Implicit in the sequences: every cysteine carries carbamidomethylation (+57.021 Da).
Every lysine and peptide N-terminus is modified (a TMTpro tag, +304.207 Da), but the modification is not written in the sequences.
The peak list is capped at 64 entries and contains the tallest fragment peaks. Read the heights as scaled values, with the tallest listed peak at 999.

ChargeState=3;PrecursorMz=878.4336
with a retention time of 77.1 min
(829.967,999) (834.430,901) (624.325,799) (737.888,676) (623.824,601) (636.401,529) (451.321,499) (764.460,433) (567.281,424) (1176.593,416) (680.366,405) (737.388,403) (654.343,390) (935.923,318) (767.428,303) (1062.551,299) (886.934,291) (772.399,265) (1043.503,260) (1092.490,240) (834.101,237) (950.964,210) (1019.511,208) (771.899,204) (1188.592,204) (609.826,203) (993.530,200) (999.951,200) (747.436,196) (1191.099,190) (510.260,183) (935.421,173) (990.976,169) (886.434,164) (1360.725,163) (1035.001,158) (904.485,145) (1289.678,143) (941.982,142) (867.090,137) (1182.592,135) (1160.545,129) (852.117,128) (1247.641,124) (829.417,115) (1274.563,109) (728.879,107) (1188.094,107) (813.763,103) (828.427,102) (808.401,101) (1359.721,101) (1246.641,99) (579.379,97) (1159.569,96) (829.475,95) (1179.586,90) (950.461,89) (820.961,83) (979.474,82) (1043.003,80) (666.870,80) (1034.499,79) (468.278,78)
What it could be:
- YGEIHDNLLNS[Phospho]NDQGQK (confident, 99%)
Molecular formula: C97[13C]14H176N27[15N]4O40P
Mass error: +0.4 ppm
Explained intensity: 63%
Cleavages seen: 14 of 16
Source protein: NTF2 domain-containing protein (PF3D7_1423700, Q8ILL5)
Position in protein: 351-367
Ion assignments: 451.321: y1+, 579.379: y2+, 636.401: y3+, 764.460: y4+, 993.530: y6+, 1274.563: y8+, 468.278: b1+, 654.343: b3+, 767.428: b4+, 904.485: b5+, 1019.511: b6+, 510.260: b6++, 567.281: b7++, 1246.641: b8+, 623.824: b8++, 1359.721: b9+, 680.366: b9++, 737.388: b10++, 935.421: b13++, 747.436: y4-NH3+, 1062.551: y7-H3PO4+, 1176.593: y8-H3PO4+, 1289.678: y9-H3PO4+, 728.879: b10-NH3++, 771.899: b11-H3PO4++, 886.434: b13-H3PO4++, 950.461: b14-H3PO4++, 1043.003: b16-H3PO4++, 624.325: b8++ M+1, 737.888: b10++ M+1, 772.399: b11-H3PO4++ M+1, 886.934: b13-H3PO4++ M+1, 935.923: b13++ M+1, 1247.641: b8+ M+1, 1360.725: b9+ M+1

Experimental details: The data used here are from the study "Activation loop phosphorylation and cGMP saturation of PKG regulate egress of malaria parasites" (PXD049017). The biological material was derived from Plasmodium falciparum 3D7. The study examines how stimulation loop phosphorylation (T695) and cGMP binding regulate the Plasmodium falciparum cGMP-dependent protein kinase PKG during egress. Schizonts from a PKG-GFP control line and rapamycin-treated T695A and T695E mutant lines were synchronised with compound 2, released for 15 minutes, and profiled by TMTpro 18-plex phosphoproteomics. All conditions are mixed in each run. The sample: strain: 3D7; material: schizonts; treatment: compound 2 for 2 h then washout for 15 min; extract: phosphopeptides (SMOAC TiO2 and Fe-NTA), high pH reversed-phase fraction; tmt mix: PKG-GFP control, pkg T695A and pkg T695E lines (rapamycin treated), 3 biological x 2 technical replicates; fraction: 4. Proteolysis was carried out with trypsin. Mass spectrometer: Orbitrap Eclipse. Fragmentation method: CID.